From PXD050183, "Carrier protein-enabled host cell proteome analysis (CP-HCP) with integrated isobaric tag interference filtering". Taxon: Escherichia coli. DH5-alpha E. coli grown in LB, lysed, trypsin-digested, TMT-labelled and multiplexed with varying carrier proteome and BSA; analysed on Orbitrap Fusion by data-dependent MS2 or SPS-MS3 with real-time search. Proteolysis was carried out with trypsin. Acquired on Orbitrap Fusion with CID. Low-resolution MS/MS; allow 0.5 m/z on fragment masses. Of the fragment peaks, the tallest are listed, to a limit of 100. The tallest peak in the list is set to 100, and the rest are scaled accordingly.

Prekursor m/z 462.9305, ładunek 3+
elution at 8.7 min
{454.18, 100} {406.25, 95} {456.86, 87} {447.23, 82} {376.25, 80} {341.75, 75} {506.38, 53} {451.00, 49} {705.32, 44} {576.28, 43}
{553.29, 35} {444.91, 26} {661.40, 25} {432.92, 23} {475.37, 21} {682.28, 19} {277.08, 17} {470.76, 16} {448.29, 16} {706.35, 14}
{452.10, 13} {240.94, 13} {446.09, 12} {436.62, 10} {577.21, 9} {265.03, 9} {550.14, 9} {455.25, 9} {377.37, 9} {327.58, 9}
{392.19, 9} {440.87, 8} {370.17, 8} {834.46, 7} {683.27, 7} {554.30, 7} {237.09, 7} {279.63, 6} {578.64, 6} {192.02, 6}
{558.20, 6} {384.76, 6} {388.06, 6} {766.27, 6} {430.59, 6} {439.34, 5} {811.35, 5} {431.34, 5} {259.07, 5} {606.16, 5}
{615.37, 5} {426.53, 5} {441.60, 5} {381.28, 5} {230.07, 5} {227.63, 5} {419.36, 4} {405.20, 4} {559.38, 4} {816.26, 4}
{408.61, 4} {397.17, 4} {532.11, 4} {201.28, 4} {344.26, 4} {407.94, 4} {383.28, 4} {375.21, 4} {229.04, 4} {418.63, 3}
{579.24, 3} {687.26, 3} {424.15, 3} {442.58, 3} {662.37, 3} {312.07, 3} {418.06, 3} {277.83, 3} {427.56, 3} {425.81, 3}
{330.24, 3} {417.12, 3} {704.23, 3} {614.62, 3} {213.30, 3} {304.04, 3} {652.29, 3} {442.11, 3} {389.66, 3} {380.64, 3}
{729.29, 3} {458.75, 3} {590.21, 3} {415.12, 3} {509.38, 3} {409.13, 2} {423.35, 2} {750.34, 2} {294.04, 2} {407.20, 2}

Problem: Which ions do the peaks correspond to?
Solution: 376.25 is y1 +K[TMT6plex], 447.23 is y2 +A, 576.28 is y3 +E, 705.32 is y4 +E, 834.46 is y5 +E, 454.18 is b2 +[TMT6plex]-SH, 553.29 is b3 +V, 277.08 is b3^2+, 682.28 is b4 +E, 341.75 is b4^2+, 811.35 is b5 +E, 406.25 is b5^2+, 470.76 is b6^2+ +E, 506.38 is b7^2+ +A, 456.86 is parent-18^3+, 377.37 is y1 isotope, 448.29 is y2 isotope, 455.25 is b2 isotope, 554.30 is b3 isotope, 577.21 is y3 isotope, 683.27 is b4 isotope, 706.35 is y4 isotope

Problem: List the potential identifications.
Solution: [TMT6plex]-SHVEEEAK[TMT6plex], high

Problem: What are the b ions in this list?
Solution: b2, b3, b4, b5, b6 and b7.

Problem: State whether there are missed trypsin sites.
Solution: Missed sites: 0.

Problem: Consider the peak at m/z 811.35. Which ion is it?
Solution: You are looking at b5 at m/z 811.35, which corresponds to the first 5 residues (SHVEE), charge 1+.

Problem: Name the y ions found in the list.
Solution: y1, y2, y3, y4 and y5.